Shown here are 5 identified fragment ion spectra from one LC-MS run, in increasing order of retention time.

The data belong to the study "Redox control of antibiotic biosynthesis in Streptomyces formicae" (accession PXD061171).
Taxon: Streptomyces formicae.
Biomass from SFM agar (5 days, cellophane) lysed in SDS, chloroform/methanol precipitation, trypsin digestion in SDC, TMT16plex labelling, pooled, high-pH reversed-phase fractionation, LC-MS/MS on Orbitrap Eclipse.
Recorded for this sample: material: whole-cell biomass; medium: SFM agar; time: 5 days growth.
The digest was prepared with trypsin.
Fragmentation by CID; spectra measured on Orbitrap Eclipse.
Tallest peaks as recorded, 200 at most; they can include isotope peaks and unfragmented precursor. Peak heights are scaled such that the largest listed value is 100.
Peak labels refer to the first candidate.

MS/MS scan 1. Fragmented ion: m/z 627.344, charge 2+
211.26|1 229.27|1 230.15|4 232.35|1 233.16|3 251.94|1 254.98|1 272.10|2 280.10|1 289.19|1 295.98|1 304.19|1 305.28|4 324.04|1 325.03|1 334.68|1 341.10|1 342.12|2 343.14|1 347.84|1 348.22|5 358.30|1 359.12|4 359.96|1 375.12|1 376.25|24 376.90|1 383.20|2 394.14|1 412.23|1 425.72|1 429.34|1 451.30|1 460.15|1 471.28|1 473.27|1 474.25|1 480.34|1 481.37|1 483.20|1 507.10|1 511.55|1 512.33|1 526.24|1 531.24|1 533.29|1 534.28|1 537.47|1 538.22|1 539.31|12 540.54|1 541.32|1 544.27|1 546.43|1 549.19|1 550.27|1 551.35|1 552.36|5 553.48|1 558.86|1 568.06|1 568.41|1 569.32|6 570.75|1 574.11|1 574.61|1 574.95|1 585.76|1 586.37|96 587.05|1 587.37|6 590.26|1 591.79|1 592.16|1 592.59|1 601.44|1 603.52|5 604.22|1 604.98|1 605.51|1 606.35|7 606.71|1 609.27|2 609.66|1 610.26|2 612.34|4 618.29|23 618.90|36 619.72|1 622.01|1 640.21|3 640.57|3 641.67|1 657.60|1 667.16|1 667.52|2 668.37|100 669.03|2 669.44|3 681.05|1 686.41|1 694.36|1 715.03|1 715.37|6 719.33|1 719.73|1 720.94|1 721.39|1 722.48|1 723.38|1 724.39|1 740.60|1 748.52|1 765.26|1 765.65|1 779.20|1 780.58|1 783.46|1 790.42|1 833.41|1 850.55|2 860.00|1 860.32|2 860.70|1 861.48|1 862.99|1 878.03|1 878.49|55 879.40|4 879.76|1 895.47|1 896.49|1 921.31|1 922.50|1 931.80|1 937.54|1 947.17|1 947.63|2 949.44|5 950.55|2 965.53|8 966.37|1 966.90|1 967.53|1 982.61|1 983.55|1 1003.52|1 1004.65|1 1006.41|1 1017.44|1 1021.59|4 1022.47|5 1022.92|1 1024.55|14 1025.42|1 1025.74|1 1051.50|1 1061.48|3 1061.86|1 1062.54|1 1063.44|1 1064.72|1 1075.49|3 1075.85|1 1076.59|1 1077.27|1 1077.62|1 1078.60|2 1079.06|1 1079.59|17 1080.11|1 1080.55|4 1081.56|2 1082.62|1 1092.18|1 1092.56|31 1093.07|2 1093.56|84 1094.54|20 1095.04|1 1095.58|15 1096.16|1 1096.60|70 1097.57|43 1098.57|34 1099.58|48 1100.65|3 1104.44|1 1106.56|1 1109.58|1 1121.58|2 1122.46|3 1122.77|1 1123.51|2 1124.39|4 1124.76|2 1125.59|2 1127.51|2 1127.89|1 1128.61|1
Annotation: 376.25 b1, 412.23 int PLSN, 471.28 y4-H2O, 539.31 b2, 569.32 y5-NH3, 668.37 b3, 715.37 y6, 878.49 b5, 937.54 a6, 965.53 b6, 1062.54 b7-NH3, 1079.59 b7
Plausible peptides:
#1 (+304.21)-AYEPLSNR (high, 99%)
Modified residues: a TMTpro tag on the N-terminus | Formula: C49[13C]7H89N13[15N]2O17

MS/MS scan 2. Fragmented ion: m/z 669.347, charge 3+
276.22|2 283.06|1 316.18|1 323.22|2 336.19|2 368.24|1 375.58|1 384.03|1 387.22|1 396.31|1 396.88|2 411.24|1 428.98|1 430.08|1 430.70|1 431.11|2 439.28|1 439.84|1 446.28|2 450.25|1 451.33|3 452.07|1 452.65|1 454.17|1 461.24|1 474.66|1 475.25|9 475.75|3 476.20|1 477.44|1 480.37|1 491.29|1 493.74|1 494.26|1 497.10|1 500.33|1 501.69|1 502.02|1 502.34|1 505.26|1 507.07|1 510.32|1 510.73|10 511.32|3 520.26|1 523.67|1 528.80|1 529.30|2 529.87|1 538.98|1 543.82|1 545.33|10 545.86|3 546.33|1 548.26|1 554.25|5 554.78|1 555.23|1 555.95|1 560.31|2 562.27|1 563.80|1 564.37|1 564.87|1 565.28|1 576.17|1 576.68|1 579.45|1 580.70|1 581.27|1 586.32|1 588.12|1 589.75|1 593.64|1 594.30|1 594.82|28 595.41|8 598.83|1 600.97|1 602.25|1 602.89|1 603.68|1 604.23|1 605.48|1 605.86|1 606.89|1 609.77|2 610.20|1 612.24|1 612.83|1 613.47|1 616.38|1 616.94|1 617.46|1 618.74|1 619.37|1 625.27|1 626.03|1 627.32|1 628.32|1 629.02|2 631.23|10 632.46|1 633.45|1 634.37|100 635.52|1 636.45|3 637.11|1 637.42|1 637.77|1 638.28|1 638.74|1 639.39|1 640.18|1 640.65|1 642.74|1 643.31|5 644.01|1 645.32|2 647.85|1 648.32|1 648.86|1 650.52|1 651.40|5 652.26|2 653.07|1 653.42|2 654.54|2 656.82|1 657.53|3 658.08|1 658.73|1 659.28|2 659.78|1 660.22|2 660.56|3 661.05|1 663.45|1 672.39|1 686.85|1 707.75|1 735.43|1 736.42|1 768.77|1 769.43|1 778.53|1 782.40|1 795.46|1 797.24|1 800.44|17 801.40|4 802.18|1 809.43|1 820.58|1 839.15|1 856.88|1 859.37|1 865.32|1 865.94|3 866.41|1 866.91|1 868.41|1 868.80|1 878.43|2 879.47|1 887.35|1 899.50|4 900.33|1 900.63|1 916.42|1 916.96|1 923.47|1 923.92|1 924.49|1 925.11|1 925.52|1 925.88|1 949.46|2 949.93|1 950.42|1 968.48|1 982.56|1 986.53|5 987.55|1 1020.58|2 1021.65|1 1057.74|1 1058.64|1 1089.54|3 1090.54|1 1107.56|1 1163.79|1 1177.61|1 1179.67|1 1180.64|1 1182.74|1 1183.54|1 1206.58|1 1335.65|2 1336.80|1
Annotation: 336.19 y6 2+, 446.28 y4, 450.25 y8 2+, 491.29 b1, 529.30 y10 2+, 782.40 y7-H2O, 800.44 y7, 878.43 b5, 899.50 y8, 949.46 b6, 968.48 y9-H2O, 986.53 y9, 987.55 y9 M+1, 1089.54 b8-H2O, 1090.54 b8-H2O M+1, 1107.56 b8, 1206.58 b9, 1335.65 b10
Plausible peptides:
#1 (+304.21)-WGSDQAASVEPQGLTR (fairly high, 90%)
Modified residues: a TMTpro tag on the N-terminus | Formula: C80[13C]7H137N23[15N]2O29

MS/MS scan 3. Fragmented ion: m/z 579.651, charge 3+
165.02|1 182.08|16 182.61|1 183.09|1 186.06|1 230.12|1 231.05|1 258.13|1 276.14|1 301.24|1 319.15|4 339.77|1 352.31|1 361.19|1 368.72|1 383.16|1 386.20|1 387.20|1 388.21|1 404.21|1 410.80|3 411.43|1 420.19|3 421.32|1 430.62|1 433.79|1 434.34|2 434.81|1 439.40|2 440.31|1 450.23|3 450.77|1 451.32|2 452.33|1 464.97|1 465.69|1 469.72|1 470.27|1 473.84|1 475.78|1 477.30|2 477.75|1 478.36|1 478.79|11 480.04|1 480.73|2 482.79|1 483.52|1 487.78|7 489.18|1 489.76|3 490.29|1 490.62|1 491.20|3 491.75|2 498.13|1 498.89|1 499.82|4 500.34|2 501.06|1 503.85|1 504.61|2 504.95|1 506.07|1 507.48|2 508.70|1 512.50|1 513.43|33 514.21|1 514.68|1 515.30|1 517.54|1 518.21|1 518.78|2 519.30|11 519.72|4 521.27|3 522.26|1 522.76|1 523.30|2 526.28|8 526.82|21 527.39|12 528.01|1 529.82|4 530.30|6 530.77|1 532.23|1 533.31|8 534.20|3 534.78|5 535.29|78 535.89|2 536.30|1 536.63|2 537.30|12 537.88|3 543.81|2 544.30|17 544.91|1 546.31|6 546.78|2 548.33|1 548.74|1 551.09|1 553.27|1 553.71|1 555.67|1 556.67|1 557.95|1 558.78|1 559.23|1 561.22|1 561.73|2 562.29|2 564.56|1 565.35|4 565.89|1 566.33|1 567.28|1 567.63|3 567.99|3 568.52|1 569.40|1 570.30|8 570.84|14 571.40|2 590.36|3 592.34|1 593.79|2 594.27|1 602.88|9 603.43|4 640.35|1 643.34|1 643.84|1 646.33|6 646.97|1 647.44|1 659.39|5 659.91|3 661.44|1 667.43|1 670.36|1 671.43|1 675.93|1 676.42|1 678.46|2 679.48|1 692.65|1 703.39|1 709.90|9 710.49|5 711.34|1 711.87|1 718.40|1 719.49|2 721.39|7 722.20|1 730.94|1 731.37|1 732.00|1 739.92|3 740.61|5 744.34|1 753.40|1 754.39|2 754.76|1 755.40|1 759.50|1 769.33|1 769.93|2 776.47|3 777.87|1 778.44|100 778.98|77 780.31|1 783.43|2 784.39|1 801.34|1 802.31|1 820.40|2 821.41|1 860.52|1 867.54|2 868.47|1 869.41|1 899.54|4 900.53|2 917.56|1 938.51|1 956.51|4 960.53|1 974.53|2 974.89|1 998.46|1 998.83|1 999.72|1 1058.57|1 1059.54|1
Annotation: 182.08 y1, 258.13 y4-H2O 2+, 319.15 y2, 420.19 y3, 535.29 b2, 536.30 b2 M+1, 592.34 b3, 643.34 y12-H2O 2+, 646.33 y5, 721.39 b4, 778.44 b12 2+, 960.53 b7-H2O
Plausible peptides:
#1 (+304.21)-ETGEVGTLLITHY (fairly high, 95%)
Modified residues: a TMTpro tag on the N-terminus | Formula: C72[13C]7H126N16[15N]2O25

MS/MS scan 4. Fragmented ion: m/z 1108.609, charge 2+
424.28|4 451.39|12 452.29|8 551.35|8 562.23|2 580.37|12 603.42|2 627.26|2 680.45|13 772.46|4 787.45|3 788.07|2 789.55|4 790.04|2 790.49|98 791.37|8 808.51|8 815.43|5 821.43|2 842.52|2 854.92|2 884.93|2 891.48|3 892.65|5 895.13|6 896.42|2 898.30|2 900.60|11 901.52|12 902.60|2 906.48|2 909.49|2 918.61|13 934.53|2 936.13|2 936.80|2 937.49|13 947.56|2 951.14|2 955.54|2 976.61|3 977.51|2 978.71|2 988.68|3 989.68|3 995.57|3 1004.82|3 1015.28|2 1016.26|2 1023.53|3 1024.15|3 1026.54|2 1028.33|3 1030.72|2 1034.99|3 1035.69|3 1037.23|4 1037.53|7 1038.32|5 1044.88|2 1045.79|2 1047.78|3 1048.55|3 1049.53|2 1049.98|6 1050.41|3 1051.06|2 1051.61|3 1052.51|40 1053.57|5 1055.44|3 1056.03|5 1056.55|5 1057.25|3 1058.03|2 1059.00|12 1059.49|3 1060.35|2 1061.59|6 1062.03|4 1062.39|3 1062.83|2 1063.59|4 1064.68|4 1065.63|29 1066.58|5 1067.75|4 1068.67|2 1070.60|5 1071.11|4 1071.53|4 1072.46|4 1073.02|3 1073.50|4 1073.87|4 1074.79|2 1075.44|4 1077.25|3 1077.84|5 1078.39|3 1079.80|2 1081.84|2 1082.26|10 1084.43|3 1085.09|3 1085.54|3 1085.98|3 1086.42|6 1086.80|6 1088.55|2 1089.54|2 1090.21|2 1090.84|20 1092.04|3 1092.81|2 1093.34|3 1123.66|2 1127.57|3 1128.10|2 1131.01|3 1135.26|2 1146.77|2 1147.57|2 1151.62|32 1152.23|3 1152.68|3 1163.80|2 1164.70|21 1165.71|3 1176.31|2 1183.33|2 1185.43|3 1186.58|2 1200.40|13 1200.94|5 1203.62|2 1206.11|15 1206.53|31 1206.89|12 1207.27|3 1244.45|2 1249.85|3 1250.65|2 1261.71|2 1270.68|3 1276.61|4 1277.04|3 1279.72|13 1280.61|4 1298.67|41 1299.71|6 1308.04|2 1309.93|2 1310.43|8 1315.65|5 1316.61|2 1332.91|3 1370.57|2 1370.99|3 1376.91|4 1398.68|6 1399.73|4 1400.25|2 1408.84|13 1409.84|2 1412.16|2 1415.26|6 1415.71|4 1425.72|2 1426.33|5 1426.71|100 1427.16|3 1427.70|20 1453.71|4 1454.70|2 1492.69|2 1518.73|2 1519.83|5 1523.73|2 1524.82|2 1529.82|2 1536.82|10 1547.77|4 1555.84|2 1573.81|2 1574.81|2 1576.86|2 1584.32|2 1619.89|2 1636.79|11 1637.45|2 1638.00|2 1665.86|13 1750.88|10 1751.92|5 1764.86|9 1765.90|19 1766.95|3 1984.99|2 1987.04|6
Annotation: 424.28 a1, 452.29 b1, 551.35 b2, 580.37 y2, 772.46 y4-H2O, 790.49 y4, 901.52 y5-NH3, 909.49 a5, 937.49 b5, 1052.51 b6, 1065.63 y6, 1151.62 b7, 1164.70 y7, 1165.71 y7 M+1, 1261.71 y8-H2O, 1270.68 a8, 1279.72 y8, 1280.61 b8-H2O, 1298.67 b8, 1426.71 b9, 1427.70 b9 M+1, 1519.83 y10-NH3, 1523.73 b10, 1536.82 y10, 1619.89 b11-NH3, 1636.79 b11, 1665.86 y11, 1765.90 b12
Plausible peptides:
#1 (+304.21)-FVEQEDVFQPIEK(+304.21) (high, 99%)
Modified residues: a TMTpro tag on the N-terminus and a TMTpro tag on K13 | Formula: C90[13C]14H160N18[15N]4O30

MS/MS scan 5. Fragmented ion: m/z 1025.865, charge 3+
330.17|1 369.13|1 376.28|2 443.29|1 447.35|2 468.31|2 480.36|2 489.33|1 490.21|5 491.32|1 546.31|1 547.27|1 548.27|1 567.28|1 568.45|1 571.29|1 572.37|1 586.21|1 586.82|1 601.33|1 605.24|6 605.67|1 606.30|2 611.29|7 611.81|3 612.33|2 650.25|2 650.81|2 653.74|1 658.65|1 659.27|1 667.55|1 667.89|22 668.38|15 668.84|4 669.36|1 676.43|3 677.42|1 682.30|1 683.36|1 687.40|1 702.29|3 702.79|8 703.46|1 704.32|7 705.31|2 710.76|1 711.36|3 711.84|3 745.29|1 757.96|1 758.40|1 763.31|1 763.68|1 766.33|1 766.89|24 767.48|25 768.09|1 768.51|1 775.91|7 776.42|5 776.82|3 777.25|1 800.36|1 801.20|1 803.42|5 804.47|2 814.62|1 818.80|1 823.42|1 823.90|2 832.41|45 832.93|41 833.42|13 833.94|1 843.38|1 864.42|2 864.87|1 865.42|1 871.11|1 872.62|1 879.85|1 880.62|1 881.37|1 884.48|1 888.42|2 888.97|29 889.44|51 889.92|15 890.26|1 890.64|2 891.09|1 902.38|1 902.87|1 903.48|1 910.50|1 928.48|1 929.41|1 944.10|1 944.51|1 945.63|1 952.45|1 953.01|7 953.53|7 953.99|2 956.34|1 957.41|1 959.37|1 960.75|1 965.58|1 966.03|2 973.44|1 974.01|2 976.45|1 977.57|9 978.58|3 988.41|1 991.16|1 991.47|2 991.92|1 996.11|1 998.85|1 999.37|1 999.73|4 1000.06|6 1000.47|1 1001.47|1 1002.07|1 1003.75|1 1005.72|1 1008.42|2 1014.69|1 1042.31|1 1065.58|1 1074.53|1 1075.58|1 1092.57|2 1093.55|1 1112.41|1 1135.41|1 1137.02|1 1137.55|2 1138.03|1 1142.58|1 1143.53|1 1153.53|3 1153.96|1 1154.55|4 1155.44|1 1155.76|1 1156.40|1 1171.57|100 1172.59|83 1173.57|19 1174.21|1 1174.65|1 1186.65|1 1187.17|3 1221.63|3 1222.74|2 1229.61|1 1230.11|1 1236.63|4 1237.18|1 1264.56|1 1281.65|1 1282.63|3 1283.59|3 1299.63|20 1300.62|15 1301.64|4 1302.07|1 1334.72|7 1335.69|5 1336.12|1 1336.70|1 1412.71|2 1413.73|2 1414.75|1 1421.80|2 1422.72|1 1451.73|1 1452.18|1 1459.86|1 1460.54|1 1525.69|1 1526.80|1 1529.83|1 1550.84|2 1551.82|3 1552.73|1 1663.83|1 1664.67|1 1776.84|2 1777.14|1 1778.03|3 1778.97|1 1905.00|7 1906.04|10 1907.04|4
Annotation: 330.17 int TID, 704.32 y7, 803.42 y8, 884.48 y9-H2O, 977.57 b7, 978.58 b7 M+1, 1000.47 y10-NH3, 1001.47 y10-NH3 M+1, 1074.53 y11, 1075.58 b8-NH3, 1092.57 b8, 1153.53 y12-H2O, 1154.55 y12-NH3, 1171.57 y12, 1172.59 y12 M+1, 1221.63 b9, 1281.65 y13-H2O, 1282.63 y13-NH3, 1299.63 y13, 1300.62 y13 M+1, 1301.64 y13 M+2, 1334.72 b10, 1412.71 y14, 1413.73 y14 M+1, 1414.75 y14 M+2, 1421.80 b11, 1550.84 b12, 1551.82 b12 M+1, 1663.83 b13, 1905.00 b15
Plausible peptides:
#1 (+304.21)-AATQSTIDELSELLQPGDVVVDGGNSR (fairly high, 90%)
Modified residues: a TMTpro tag on the N-terminus | Formula: C123[13C]7H216N34[15N]2O49